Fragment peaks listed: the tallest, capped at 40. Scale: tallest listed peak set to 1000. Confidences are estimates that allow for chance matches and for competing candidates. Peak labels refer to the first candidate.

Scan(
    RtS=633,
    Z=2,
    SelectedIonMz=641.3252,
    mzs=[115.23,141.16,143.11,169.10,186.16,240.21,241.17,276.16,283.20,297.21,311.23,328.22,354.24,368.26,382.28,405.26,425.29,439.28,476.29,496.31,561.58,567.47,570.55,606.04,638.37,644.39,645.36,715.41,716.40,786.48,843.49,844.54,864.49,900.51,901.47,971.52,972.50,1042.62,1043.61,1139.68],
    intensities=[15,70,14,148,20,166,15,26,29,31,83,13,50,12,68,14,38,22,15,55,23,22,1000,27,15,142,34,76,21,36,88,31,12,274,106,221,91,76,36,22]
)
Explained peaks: y2 at 276.16; y3 at 405.26; y4 at 476.29; y6 at 644.39; y7 at 715.41; y8 at 786.48; y9 at 843.49; y10 at 900.51; y11 at 971.52; y12 at 1042.62; y13 at 1139.68; y13++ at 570.55; y14++ at 606.04; b2 at 143.11; b3 at 240.21; b4 at 311.23; b5 at 382.28; b6 at 439.28; b7 at 496.31; b8 at 567.47; b9 at 638.37; a2 at 115.23; a4 at 283.20; a5 at 354.24; y6 M+1 at 645.36; y7 M+1 at 716.40; y9 M+1 at 844.54; y10 M+1 at 901.47; y11 M+1 at 972.50; y12 M+1 at 1043.61
Candidate: AAPAAGGAAPAAEEK (confidence 99%)
Chemical formula: C54H88N16O20
Precursor error: -0.2 ppm
Protein match: Large ribosomal subunit protein bL12 (rplL, B8I5N1)
Position in protein: 44-58
Taxon: Ruminiclostridium cellulolyticum
Measured neutral mass: 1280.636 Da
Order taken from the database: P10-A11, E14-K15

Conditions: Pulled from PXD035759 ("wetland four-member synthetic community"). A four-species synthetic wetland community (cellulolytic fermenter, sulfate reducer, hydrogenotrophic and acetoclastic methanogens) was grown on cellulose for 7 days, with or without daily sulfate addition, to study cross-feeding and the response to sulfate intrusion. Sample conditions: organism: Ruminiclostridium cellulolyticum + Desulfovibrio vulgaris + Methanospirillum hungatei + Methanosaeta concilii; strain: H10 + Hildenborough + JF-1 + GP6; material: cells (quad-culture cell pellet); medium: modified VM medium with 10 g/L cellulose. enzyme=trypsin. Spectra were recorded on LTQ Orbitrap Elite using HCD fragmentation. Fragment masses are of low resolution, good to about 0.5 m/z.